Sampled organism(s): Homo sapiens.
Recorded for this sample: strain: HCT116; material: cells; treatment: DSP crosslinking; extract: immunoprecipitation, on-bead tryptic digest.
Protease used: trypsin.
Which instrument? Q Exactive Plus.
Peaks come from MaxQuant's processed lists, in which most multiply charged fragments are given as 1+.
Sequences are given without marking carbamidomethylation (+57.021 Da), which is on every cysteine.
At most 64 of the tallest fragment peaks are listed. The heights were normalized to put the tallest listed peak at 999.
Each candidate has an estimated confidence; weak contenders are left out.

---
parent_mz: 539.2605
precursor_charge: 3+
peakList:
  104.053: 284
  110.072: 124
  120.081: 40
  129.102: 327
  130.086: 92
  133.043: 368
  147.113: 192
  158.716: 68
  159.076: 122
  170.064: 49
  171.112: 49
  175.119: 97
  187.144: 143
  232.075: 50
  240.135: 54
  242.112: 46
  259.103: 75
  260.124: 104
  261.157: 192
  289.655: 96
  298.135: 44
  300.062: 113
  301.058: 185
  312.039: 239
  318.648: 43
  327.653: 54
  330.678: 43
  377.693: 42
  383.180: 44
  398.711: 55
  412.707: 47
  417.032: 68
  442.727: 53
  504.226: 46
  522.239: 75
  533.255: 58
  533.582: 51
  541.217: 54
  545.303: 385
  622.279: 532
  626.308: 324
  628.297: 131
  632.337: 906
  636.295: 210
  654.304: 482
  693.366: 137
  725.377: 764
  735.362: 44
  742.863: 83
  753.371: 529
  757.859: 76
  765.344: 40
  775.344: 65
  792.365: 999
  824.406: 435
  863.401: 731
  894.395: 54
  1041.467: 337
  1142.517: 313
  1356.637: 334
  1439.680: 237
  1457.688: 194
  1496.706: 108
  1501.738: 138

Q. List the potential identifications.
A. {"MGQHSLVACSGNLNK": "99%"}

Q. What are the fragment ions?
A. 147.11 -> y1 | 261.16 -> y2 | 545.30 -> y5 | 632.34 -> y6 | 792.37 -> y7 | 863.40 -> y8 | 742.86 -> y14^2 | 541.22 -> b5 | 654.30 -> b6 | 327.65 -> b6^2 | 753.37 -> b7 | 824.41 -> b8 | 412.71 -> b8^2 | 129.10 -> y1-H2O | 130.09 -> y1-NH3 | 775.34 -> y7-NH3 | 636.30 -> b6-H2O | 318.65 -> b6-H2O^2 | 735.36 -> b7-H2O | 626.31 -> a6 | 725.38 -> a7 | 533.26 -> precursor-H2O^3 | 533.58 -> precursor-NH3^3 | 171.11 -> int VA | 232.08 -> int AC | 259.10 -> int SGN | 104.05 -> M immonium | 110.07 -> H immonium | 133.04 -> C(cam) immonium

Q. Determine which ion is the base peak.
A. m/z: 792.365 | Ion: y7 | Description: the last 7 residues (CSGNLNK), charge 1+

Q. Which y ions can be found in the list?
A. y1, y2, y5, y6, y7, y8 and y14.